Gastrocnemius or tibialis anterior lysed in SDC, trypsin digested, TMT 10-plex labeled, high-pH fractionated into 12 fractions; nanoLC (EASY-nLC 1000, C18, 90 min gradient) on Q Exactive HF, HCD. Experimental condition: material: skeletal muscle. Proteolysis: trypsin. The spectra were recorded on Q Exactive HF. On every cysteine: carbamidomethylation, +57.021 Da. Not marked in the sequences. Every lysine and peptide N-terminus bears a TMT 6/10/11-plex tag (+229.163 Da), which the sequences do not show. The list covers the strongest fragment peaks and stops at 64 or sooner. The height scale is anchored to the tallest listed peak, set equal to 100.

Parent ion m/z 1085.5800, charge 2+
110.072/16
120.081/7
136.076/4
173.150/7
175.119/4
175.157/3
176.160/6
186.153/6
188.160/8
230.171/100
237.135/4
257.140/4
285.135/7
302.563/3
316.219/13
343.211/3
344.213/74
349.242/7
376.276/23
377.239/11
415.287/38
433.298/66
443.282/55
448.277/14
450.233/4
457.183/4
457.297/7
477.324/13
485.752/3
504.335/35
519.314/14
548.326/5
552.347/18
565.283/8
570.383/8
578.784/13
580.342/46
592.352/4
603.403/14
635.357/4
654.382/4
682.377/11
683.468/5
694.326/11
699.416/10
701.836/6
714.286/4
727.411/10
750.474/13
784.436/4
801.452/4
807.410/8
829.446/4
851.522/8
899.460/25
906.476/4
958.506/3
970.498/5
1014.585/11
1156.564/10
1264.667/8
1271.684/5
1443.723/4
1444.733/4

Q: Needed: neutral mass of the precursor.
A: Neutral mass = 2 × (m/z − 1.00728) = 2169.145 Da.

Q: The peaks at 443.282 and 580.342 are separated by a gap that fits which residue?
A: The spacing comes out at 137.060. That corresponds to histidine (H), residue mass 137.059.

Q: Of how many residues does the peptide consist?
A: 16 residues.

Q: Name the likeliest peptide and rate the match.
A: NVHFGDAADYTFVAGK [very high, 99%]

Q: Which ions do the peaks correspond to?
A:
376.276  y1
433.298  y2
504.335  y3
603.403  y4
750.474  y5
851.522  y6
1014.585  y7
1271.684  y10
1443.723  y12
344.213  b1
443.282  b2
580.342  b3
727.411  b4
784.436  b5
899.460  b6
970.498  b7
1156.564  b9
578.784  b9++
701.836  b11-H2O++
316.219  a1
415.287  a2
552.347  a3
699.416  a4
237.135  internal-VH
257.140  internal-HF-CO
285.135  internal-HF
457.183  internal-HFGD
110.072  imm H
120.081  imm F
136.076  imm Y
230.171  whole tag
1444.733  y12 iso1

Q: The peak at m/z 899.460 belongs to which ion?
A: That peak, m/z 899.460, is b6: the first 6 residues (NVHFGD), charge 1+.